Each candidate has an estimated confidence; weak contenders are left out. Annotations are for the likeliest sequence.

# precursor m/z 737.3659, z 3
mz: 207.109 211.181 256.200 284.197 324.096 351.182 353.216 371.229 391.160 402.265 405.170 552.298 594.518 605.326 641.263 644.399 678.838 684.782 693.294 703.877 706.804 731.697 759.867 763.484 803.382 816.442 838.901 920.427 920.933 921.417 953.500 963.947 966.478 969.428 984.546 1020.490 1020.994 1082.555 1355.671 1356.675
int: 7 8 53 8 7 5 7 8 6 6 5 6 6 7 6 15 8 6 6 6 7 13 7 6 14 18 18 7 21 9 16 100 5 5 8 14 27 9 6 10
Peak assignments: [(402.265, "y4"), (644.399, "y6"), (816.442, "y8"), (953.500, "y9"), (1082.555, "y10"), (1355.671, "y12"), (759.867, "y13(2+)"), (803.382, "y14(2+)"), (838.901, "y15(2+)"), (920.427, "y16(2+)"), (963.947, "y17(2+)"), (1020.490, "y18(2+)"), (284.197, "b2"), (371.229, "b3"), (605.326, "b5"), (353.216, "b3-H2O"), (256.200, "a2"), (731.697, "p-NH3(3+)"), (1020.994, "y18(2+) 13C"), (1356.675, "y12 13C")]
Suggested sequence: (cam)-LLSYASYC(cam)IEHGDLELAAK
Confidence: more likely than not
Neutral mass: 2209.076 Da

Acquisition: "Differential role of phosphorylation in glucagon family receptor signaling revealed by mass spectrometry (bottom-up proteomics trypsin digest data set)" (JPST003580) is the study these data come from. Sampled organism(s): Homo sapiens. Conditions of this sample: strain: FreeStyle 293-F; material: cells; treatment: biotinylated GCGR agonist; dose: 1 µM; time: 10 min. Protein digestion was performed with trypsin.